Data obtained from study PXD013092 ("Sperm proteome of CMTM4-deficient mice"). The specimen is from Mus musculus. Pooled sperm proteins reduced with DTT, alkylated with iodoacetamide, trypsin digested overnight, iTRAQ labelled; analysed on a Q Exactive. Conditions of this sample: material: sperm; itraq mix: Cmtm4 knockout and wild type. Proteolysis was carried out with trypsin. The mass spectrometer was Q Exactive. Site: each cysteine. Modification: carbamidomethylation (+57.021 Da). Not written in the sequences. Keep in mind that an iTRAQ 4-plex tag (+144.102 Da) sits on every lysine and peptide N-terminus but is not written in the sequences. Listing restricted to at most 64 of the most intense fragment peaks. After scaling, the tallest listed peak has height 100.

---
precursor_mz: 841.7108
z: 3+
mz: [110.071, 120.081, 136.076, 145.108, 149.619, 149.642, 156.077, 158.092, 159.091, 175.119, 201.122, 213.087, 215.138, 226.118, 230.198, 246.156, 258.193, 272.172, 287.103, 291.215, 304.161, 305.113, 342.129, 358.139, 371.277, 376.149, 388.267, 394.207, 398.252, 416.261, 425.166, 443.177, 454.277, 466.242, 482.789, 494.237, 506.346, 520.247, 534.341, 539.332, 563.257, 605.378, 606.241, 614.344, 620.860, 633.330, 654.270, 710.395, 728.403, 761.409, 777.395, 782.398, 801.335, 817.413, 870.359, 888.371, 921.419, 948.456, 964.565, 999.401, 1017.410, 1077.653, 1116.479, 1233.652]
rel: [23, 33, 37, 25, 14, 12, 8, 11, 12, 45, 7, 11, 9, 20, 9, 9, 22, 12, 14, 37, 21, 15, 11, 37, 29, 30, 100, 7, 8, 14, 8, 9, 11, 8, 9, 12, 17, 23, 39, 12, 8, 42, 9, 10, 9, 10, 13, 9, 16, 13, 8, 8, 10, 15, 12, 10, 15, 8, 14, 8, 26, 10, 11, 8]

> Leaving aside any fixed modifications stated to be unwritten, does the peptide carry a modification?
No, none.

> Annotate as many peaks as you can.
y1 +R 175.119 | y5 520.247 | y6 +I 633.330 | y8 +CQ 921.419 | b3 +EGY 494.237 | b4 +C 654.270 | b5 +F 801.335 | b6 +S 888.371 | b7 +E 1017.410 | b8 +V 1116.479 | y1-17 158.092 | b6-18 870.359 | b7-18 999.401 | a1 246.156 | a3 466.242 | F immonium 120.081 | Y immonium 136.076 | cleaved tag 145.108

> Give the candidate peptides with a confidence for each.
EGYCFSEVLQNMCQIGSSNR
Assignment confidence: confident

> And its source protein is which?
Fibrillin-1 (Fbn1, Q61554), residues 2338 to 2357.

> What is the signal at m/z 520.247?
That's y5 at m/z 520.247, in other words the last 5 residues (GSSNR), charge 1+.

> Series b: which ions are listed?
b3, b4, b5, b6, b7 and b8.